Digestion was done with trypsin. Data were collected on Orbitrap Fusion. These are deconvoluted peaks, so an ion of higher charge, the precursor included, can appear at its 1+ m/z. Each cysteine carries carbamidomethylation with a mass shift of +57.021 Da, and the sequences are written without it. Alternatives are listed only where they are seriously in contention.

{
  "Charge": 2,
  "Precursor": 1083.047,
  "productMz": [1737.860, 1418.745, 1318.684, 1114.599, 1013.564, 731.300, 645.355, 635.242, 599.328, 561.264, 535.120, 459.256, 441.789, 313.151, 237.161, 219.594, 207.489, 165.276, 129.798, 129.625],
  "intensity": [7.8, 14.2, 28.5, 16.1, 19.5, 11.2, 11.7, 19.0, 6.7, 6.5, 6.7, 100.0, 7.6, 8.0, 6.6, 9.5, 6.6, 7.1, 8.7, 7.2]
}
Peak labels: y5 (459.256); y7 (645.355); y11 (1013.564); y12 (1114.599); y14 (1318.684); b6 (635.242); b7-NH3 (731.300); internal PAGS (313.151)
Interpretation: DGQGNYIVGFTGPTLSVPAGSK
Reliability: 0.90
Modifications: none; Monoisotopic mass: 2164.0800 Da; Measured neutral mass: 2164.079 Da